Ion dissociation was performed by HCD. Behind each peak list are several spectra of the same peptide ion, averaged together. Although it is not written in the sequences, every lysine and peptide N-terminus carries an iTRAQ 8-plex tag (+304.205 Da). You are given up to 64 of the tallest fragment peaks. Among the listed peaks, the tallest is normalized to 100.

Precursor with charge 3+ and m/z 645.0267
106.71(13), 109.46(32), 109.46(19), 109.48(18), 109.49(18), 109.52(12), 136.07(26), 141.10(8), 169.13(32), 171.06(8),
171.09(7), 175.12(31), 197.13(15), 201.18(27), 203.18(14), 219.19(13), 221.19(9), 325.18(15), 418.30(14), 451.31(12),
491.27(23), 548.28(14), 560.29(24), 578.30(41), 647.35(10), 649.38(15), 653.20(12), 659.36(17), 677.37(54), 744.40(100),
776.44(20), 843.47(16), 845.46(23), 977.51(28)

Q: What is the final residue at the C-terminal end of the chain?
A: Arginine, R.

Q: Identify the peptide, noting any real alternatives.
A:
  GESVVSNLVPVQSASR: 99%

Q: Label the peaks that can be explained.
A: 169.13 [internal VP-CO], 175.12 [y1], 197.13 [internal VP], 325.18 [internal PVQ], 491.27 [b2], 548.28 [y5], 560.29 [b3-H2O], 578.30 [b3], 647.35 [y6], 649.38 [a4], 659.36 [b4-H2O], 677.37 [b4], 744.40 [y7], 776.44 [b5], 843.47 [y8], 845.46 [b6-H2O], 977.51 [b7]